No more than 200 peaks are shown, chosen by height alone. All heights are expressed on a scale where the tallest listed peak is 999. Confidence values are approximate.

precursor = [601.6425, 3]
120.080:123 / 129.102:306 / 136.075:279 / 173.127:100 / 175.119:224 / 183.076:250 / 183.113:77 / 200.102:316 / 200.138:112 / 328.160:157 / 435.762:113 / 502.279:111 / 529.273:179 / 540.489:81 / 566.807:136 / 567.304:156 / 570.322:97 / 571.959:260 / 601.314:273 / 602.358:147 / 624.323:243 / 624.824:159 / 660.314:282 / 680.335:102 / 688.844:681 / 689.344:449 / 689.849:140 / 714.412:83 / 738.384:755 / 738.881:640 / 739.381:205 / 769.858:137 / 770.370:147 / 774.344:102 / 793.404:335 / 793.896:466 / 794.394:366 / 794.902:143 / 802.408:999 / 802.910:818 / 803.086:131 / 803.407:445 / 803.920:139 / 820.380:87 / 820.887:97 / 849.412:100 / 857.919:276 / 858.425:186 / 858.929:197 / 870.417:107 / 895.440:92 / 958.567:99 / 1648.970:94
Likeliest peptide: AQQVEDFDRLQNIAR
ID confidence: 99%
Other contenders: n/a
PTMs: none | Elemental formula: C76H123N25O26 | Calculated monoisotopic mass: 1801.9071 Da | Error: -0.8 ppm | Bonds covered: 8 of 14 | Protein's organism: Caenorhabditis elegans
Peak identities: 802.408 y13++ | 802.910 y13++ isotope | 738.384 y12++ | 688.844 y11++ | 738.881 y12++ isotope | 793.896 y13-NH3++ | 689.344 y11++ isotope | 803.407 y13++ 2nd isotope | 794.394 y13-NH3++ isotope | 793.404 y13-H2O++ | 200.102 b2 | 857.919 y14-NH3++ | 183.076 b2-NH3 | 624.323 y10++ | 175.119 y1 | 739.381 y12++ 2nd isotope | 858.929 y14-NH3++ 2nd isotope | 858.425 y14-NH3++ isotope | 624.824 y10++ isotope | 328.160 b3 | 567.304 y9++ isotope | 770.370 b13-H2O++ | 794.902 y13-NH3++ 2nd isotope | 689.849 y11++ 2nd isotope | 566.807 y9++ | 120.080 Imm-F | 435.762 y7++ | 680.335 y11-NH3++ | 714.412 y6

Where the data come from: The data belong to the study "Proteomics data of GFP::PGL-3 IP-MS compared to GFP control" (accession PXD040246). Organism: Caenorhabditis elegans. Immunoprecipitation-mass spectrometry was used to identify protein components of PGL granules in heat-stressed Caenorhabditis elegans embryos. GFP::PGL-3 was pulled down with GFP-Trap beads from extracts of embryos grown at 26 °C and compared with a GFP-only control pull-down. Conditions of this sample: material: embryos; treatment: heat stress (26 °C); extract: GFP-Trap immunoprecipitation. enzyme=trypsin. Acquired on Orbitrap Exploris 480 with HCD.